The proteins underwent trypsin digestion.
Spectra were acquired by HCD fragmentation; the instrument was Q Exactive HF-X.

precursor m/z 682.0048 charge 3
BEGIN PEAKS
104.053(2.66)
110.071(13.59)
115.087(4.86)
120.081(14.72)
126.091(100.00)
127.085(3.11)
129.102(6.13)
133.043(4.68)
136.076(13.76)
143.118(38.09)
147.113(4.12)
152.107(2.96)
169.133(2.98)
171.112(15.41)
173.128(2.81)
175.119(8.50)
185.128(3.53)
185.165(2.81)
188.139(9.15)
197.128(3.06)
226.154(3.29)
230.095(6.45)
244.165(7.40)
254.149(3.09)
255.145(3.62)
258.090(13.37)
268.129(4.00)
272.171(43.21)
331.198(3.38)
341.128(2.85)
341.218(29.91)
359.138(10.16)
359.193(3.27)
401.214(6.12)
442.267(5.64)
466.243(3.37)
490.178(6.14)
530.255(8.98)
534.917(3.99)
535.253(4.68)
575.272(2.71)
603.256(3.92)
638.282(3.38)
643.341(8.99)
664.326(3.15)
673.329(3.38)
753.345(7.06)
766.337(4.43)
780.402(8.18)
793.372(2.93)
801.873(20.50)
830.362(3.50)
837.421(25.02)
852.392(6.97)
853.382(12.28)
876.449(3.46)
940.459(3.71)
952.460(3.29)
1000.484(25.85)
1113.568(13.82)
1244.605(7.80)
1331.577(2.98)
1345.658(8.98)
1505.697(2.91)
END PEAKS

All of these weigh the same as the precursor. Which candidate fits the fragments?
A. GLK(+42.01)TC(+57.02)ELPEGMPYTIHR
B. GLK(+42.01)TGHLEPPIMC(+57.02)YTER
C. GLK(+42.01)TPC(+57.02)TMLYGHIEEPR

Candidate C: GLK(+42.01)TPC(+57.02)TMLYGHIEEPR.

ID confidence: 0.99
Ions assigned: 104.05 [Imm-M], 110.07 [Imm-H], 126.09 [Imm-K(ac)-NH3], 133.04 [Imm-C(cam)], 136.08 [Imm-Y], 143.12 [a2+], 171.11 [b2+], 175.12 [y1+], 230.10 [int PC(+57.02)-CO], 255.15 [y2-NH3+], 258.09 [int PC(+57.02)], 272.17 [y2+], 341.13 [int TPC(+57.02)-H2O], 341.22 [b3+], 359.14 [int TPC(+57.02)], 401.21 [y3+], 442.27 [b4+], 490.18 [int PC(+57.02)TM], 530.26 [y4+], 643.34 [y5+], 664.33 [y11-H2O++], 673.33 [y11++], 753.35 [y12++], 780.40 [y6+], 801.87 [y13++], 837.42 [y7+], 852.39 [y14++], 1000.48 [y8+], 1113.57 [y9+], 1244.61 [y10+], 1345.66 [y11+], 1505.70 [y12+]